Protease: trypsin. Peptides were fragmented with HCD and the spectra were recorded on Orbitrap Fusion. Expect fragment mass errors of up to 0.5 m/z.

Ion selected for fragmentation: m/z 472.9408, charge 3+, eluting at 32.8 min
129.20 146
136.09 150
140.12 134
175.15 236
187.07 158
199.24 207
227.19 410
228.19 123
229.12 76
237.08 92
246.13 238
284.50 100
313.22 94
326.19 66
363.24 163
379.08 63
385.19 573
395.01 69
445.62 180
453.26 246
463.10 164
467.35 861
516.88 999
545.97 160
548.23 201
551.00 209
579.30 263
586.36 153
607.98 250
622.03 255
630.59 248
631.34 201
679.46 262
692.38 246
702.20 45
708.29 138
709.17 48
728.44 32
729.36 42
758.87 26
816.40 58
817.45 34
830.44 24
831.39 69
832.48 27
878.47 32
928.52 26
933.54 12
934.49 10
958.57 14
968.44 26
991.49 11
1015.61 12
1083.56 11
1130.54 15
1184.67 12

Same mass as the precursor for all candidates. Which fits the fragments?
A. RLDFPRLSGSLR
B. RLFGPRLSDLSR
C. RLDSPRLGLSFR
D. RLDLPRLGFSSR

Option: C; peptide: RLDSPRLGLSFR. Per candidate, the matched b and y ions number 7 for A, 5 for B, 11 for C and 6 for D.

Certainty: 0.99
Ion assignments: 129.20: a1; 136.09: b2++; 175.15: y1; 363.24: b6++; 385.19: b3; 467.35: p-H2O+++; 516.88: y9++; 548.23: b10++; 579.30: y5; 622.03: b11++ or y11-H2O++; 692.38: y6; 830.44: y7-H2O; 831.39: y7-NH3; 832.48: y7-NH3 M+1; 878.47: b8-NH3; 928.52: y8-NH3